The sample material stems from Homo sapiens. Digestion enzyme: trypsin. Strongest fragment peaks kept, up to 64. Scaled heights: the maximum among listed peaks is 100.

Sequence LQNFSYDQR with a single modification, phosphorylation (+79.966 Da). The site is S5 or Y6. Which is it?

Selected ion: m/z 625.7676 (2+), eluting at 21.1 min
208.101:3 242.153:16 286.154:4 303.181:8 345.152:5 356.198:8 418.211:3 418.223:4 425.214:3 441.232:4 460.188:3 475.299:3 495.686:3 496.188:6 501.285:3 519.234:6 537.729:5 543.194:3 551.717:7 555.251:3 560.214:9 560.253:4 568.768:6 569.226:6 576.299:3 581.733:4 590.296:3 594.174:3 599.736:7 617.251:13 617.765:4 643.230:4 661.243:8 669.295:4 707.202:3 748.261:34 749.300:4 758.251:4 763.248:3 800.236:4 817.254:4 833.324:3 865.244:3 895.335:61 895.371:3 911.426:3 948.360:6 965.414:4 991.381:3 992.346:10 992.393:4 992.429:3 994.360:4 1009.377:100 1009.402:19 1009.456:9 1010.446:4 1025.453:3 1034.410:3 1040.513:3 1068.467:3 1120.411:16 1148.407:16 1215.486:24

Answer: Y6 (LQNFSY[+79.9663]DQR). When tested against b(5) at 590.296 and y(4) at 661.243, the placement at Y6 holds and the placement at S5 does not.

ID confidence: 99%
Marked peaks:
m/z 303.181: y(2)
m/z 418.211: y(3)
m/z 661.243: y(4)
m/z 748.261: y(5)
m/z 895.335: y(6)
m/z 1009.377: y(7)
m/z 569.226: y(8)²⁺
m/z 242.153: b(2)
m/z 356.198: b(3)
m/z 590.296: b(5)
m/z 833.324: b(6)
m/z 948.360: b(7)
m/z 286.154: y(2)-NH3
m/z 643.230: y(4)-H2O
m/z 991.381: y(7)-H2O
m/z 992.346: y(7)-NH3
m/z 496.188: y(7)-H2O²⁺
m/z 1120.411: y(8)-NH3
m/z 560.214: y(8)-H2O²⁺
m/z 617.251: parent-NH3²⁺
m/z 992.393: y(7)-H2O+i